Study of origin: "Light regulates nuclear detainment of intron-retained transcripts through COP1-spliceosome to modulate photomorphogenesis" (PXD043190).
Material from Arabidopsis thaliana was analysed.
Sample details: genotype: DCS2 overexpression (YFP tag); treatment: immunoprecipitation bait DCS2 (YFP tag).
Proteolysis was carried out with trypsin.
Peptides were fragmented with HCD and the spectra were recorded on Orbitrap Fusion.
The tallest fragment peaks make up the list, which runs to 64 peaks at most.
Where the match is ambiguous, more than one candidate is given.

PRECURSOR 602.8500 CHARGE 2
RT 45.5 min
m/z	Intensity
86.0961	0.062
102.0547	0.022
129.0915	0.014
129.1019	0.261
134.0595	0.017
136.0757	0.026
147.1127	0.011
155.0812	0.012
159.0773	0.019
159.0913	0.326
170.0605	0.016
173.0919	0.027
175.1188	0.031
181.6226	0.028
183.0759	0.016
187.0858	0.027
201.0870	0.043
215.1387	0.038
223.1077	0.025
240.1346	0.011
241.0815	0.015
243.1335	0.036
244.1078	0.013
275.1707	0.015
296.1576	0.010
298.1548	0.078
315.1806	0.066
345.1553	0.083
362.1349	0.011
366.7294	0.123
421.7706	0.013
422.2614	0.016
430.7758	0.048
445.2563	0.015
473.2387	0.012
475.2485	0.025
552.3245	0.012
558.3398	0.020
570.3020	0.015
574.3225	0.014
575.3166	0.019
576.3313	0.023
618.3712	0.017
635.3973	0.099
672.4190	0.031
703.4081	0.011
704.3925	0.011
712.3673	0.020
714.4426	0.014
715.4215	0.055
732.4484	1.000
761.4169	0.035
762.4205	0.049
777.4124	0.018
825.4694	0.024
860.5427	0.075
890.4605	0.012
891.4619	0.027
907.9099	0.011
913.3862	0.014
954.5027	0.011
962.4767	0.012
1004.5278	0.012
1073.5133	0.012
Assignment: TGWKPPLHIR
P(correct): 99%
Monoisotopic mass: 1203.6877 Da; Precursor mass error: -1.8 ppm; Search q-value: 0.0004; From protein: DEAD-box ATP-dependent RNA helicase 35 (RH35, Q9LU46); Species: Arabidopsis thaliana; Observed mass: 1203.685 Da; Specificity: one end was not made by the enzyme; Residues the ladder does not order: P6-I9
Annotated peaks:
175.1188	y1
635.3973	y5
732.4484	y6
366.7294	y6^2
860.5427	y7
430.7758	y7^2
552.3245	y9^2
159.0773	b2
345.1553	b3
570.3020	b5
618.3712	y5-NH3
715.4215	y6-NH3
422.2614	y7-NH3^2
762.4205	b7-H2O
244.1078	internal GW
315.1806	internal WK
445.2563	internal PPLH
558.3398	internal PPLHI
86.0961	immonium L/I
159.0913	immonium W